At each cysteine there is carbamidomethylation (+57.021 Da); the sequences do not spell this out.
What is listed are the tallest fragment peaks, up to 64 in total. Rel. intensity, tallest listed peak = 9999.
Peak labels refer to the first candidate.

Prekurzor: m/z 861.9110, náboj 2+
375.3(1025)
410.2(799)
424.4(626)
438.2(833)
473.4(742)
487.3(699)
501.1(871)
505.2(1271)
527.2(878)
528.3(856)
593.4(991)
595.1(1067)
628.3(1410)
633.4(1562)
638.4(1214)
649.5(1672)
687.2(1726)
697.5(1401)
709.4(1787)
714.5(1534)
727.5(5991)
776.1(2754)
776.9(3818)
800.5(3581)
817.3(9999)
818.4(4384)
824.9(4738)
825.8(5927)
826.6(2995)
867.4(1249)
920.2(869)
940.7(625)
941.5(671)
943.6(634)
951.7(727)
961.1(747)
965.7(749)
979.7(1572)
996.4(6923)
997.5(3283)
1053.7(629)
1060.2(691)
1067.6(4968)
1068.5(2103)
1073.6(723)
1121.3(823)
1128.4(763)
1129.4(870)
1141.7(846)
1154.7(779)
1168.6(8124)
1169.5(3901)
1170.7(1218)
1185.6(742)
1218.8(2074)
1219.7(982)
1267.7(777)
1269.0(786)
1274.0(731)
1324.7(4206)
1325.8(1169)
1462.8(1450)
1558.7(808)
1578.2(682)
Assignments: b5-H2O at 438.2 | y4-H2O at 487.3 | y4 at 505.2 | y5 at 633.4 | b7-H2O at 638.4 | b8-H2O at 709.4 | b8 at 727.5 | y14++ at 776.9 | y7 at 867.4 | b10 at 943.6 | y8 at 996.4 | y8 isotope at 997.5 | y9 at 1067.6 | y9 isotope at 1068.5 | b11-NH3 at 1073.6 | y10 at 1168.6 | y10 isotope at 1169.5 | b12 at 1218.8 | b12 isotope at 1219.7 | y11 at 1267.7 | y12 at 1324.7 | y12 isotope at 1325.8 | b14 at 1462.8 | b15-H2O at 1558.7
Putative peptide: GLVEGVTAESFQEDNK, almost certain
Mods: none
Calculated mass: 1721.8108 Da
Precursor error: -2.0 ppm
Share of listed intensity explained: 48%
Backbone bonds with an ion: 11 of 15

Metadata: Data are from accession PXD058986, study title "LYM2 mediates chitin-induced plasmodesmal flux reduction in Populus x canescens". The specimen is from Populus tremula x Populus alba. Sample conditions: strain: INRA 717-1B4; material: leaf; extract: chitin bead affinity pull-down, SDS-PAGE gel slice in-gel tryptic digest. The protein sample was treated with trypsin for digestion. The instrument in this experiment was LTQ Orbitrap Velos. Low-resolution MS/MS; allow 0.5 m/z on fragment masses.